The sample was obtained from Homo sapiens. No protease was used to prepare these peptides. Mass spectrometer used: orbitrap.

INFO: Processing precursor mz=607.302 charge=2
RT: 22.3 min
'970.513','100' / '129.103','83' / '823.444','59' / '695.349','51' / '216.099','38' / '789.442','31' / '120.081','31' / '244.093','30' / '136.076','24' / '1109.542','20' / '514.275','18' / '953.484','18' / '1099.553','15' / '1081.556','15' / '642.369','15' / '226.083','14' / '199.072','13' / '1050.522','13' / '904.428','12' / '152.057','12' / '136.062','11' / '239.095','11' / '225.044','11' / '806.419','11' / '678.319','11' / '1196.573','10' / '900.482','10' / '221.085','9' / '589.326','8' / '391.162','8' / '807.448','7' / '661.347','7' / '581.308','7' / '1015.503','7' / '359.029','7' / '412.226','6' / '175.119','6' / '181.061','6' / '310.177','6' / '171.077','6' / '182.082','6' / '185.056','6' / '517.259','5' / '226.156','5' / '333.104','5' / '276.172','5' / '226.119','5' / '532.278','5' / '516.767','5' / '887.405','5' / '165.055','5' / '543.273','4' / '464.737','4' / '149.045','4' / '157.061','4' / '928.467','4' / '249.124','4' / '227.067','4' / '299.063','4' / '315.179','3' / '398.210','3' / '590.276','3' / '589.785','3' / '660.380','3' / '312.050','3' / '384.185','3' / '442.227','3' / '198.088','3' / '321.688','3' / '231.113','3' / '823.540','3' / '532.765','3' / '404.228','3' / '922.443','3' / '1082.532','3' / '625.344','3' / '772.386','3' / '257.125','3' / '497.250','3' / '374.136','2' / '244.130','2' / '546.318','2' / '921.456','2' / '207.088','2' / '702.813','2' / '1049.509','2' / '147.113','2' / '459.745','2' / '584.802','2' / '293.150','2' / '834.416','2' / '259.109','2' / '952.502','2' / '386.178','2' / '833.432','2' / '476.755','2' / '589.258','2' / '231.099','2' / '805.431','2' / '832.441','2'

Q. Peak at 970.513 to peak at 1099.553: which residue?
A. The gap comes to 129.040. The residue that fits is glutamate (E), residue mass 129.043.

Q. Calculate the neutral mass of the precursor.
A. By the relation M = (m/z − 1.00728) × 2, M is 1212.589 Da.

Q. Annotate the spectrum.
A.
mz,ion
120.081,F immonium
136.076,Y immonium
182.082,y1+
216.099,a2+
226.083,b2-H2O+
227.067,b2-NH3+
244.093,b2+
244.130,int(DK)
276.172,int(FK)
293.150,y2-NH3+
310.177,y2+
374.136,b3-NH3+
386.178,int(NRD)
391.162,b3+
412.226,y6++
476.755,y7-H2O++
514.275,int(KNRD)
516.767,b8++
546.318,int(FKNR)
581.308,y4+
678.319,y5-NH3+
695.349,y5+
805.431,y6-H2O+
806.419,y6-NH3+
823.444,y6+
887.405,b7-NH3+
904.428,b7+
952.502,y7-H2O+
953.484,y7-NH3+
970.513,y7+
1015.503,b8-NH3+
1082.532,y8-NH3+
1099.553,y8+

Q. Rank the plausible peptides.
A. NEFKNRDKY
Confidence in the match: 99%

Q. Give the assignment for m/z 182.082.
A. The annotation at m/z 182.082 is y1+, which stands for the last residue (Y), charge 1+.

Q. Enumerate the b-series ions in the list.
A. b2, b3, b7 and b8.

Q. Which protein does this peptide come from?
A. Serine/threonine-protein kinase RIO3 (RIOK3, O14730), residues 297 to 305.

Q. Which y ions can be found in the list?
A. y1, y2, y4, y5, y6, y7 and y8.